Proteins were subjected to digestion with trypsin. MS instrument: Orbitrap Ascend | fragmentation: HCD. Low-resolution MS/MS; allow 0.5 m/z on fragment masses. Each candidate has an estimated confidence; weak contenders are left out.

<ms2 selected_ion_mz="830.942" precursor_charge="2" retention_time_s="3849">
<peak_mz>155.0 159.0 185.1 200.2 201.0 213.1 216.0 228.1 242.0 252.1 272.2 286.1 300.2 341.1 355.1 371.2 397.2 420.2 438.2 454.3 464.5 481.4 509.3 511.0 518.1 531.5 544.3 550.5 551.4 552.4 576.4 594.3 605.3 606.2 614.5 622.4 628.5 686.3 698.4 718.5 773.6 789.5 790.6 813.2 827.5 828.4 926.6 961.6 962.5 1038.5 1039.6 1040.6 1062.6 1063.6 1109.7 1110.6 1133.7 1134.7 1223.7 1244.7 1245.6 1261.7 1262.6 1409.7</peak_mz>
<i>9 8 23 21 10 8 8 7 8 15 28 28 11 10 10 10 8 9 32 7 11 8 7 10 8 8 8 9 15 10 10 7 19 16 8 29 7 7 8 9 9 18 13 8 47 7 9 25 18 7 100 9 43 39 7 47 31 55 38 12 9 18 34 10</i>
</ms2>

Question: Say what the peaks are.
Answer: [(159.0, "imm. W"), (185.1, "y1"), (252.1, "b2"), (300.2, "y2"), (397.2, "y3"), (420.2, "b3-H2O"), (438.2, "b3"), (544.3, "y4"), (551.4, "b4"), (594.3, "a5"), (605.3, "b5-NH3"), (622.4, "b5"), (773.6, "y13(2+)"), (827.5, "y7"), (828.4, "y7 M+1"), (1039.6, "y9"), (1040.6, "y9 M+1"), (1110.6, "y10"), (1223.7, "y11"), (1409.7, "y12")]

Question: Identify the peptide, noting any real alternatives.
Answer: DK[+8.0142]WLAPDGLIFPDR[+10.0083], near certain